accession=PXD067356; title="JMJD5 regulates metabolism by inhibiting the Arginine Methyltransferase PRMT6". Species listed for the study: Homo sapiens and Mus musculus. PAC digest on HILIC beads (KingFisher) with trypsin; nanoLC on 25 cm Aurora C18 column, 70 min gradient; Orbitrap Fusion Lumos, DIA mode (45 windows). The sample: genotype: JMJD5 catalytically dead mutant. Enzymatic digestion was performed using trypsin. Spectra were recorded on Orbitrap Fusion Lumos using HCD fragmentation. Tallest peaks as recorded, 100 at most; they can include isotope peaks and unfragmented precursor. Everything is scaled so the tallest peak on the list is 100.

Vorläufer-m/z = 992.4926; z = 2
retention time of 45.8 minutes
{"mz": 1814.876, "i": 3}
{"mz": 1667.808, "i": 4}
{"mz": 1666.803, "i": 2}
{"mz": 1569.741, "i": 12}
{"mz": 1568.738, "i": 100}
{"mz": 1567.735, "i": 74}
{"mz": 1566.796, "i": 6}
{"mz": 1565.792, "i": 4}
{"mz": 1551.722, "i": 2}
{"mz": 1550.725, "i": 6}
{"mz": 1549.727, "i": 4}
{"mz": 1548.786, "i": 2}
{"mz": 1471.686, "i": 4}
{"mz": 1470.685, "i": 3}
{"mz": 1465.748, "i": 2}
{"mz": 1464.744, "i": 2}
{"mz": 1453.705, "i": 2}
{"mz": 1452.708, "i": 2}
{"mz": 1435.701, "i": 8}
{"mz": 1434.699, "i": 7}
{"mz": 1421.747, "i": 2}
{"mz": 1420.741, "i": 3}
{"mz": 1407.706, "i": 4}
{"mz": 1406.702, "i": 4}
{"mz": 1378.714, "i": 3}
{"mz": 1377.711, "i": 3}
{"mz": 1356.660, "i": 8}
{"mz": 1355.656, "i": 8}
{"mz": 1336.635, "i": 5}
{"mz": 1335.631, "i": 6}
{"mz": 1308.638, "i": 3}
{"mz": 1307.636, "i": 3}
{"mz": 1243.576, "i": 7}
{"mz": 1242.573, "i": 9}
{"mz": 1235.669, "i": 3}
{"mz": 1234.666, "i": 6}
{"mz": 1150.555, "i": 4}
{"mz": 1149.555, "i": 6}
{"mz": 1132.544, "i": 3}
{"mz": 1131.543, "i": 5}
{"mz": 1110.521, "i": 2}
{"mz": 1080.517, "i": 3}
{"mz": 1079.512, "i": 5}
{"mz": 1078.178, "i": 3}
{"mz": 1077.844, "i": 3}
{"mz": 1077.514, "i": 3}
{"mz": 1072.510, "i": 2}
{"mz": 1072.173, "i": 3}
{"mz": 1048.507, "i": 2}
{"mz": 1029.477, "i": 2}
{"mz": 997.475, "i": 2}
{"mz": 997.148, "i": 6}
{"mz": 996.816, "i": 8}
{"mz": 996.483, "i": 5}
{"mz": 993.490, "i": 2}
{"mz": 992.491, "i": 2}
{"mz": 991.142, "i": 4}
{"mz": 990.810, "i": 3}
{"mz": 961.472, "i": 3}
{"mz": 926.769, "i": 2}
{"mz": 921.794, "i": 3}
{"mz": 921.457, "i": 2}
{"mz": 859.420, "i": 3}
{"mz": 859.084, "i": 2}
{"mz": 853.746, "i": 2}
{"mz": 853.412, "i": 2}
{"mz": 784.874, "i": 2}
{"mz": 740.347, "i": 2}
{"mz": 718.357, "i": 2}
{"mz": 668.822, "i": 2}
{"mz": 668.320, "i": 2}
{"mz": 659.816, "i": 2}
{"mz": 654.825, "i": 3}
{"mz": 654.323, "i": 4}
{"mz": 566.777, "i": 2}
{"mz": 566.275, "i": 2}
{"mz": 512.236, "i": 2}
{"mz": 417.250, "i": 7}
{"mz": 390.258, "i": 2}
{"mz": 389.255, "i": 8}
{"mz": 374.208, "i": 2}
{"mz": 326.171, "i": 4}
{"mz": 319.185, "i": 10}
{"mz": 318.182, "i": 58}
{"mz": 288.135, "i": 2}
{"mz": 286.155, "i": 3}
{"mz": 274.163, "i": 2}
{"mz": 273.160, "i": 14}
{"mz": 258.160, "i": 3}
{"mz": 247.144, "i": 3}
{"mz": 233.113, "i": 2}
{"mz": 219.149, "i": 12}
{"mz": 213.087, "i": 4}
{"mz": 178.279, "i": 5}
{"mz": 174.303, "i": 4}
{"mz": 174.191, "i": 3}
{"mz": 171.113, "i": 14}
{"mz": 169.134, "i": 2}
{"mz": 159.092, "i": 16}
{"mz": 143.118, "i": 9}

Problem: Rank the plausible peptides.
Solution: AVFVPDIYSRTQSTWVD
P(correct): 0.99

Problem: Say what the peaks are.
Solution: 233.113 [y2], 1079.512 [y9], 1242.573 [y10], 1355.656 [y11], 1470.685 [y12], 1567.735 [y13], 1666.803 [y14], 171.113 [b2], 318.182 [b3], 417.250 [b4], 1377.711 [b12], 1464.744 [b13], 1565.792 [b14], 1549.727 [y13-H2O], 1550.725 [y13-NH3], 1548.786 [b14-NH3], 143.118 [a2], 389.255 [a4], 992.491 [prec 2+], 326.171 [int. PDI], 159.092 [imm. W], 319.185 [b3 iso1], 390.258 [a4 iso1], 1080.517 [y9 iso1], 1243.576 [y10 iso1], 1356.660 [y11 iso1], 1378.714 [b12 iso1], 1465.748 [b13 iso1], 1471.686 [y12 iso1], 1551.722 [y13-NH3 iso1], 1566.796 [b14 iso1], 1568.738 [y13 iso1], 1569.741 [y13 iso2], 1667.808 [y14 iso1]

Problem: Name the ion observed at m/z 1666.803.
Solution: m/z: 1666.803 | Ion: y14 | Description: the last 14 residues (VPDIYSRTQSTWVD), charge 1+

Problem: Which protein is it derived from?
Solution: E3 UFM1-protein ligase 1 (UFL1, O94874, Homo sapiens), residues 242 to 258 (not unique: other genes encoding it, 1).

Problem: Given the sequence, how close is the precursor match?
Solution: By calculation the m/z is 992.4942, which means an error of -1.6 ppm.